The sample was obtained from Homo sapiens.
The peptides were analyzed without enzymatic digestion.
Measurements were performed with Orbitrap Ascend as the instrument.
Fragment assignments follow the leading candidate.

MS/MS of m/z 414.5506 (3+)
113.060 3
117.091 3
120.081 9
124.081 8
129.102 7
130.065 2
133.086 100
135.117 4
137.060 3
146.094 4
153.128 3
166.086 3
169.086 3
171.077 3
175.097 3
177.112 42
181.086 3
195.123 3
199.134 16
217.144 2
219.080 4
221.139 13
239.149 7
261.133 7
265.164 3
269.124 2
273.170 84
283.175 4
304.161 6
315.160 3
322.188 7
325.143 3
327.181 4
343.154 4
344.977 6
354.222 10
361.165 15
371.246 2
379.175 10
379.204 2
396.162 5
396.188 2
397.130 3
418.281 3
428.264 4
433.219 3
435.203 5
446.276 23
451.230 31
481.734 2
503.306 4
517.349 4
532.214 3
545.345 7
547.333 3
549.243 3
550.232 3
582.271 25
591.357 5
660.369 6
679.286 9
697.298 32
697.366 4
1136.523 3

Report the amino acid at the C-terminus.
F, phenylalanine.

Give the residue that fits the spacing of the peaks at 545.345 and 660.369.
A gap of 115.024 fits aspartate (D), residue mass 115.027.

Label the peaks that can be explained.
120.08: immonium F, 166.09: y(1), 322.19: y(2), 371.25: b(3)-18, 418.28: a(4), 428.26: b(4)-18, 433.22: y(3)-18, 446.28: b(4), 451.23: y(3), 517.35: a(5), 545.35: b(5), 582.27: y(4), 660.37: b(6), 679.29: y(5)-18, 697.30: y(5)

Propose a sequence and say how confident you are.
KFLGVDMERF
Chance of being right: 0.99
Alternative assignments: n/a

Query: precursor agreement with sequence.
The calculated m/z comes out at 414.5498, for an error of +2.0 ppm.

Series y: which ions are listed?
y1, y2, y3, y4 and y5.

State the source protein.
Ras GTPase-activating-like protein IQGAP3 (IQGAP3, Q86VI3), residues 1580 to 1589.

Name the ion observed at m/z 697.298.
For m/z 697.298, the assignment is y(5): the last 5 residues (DMERF), charge 1+.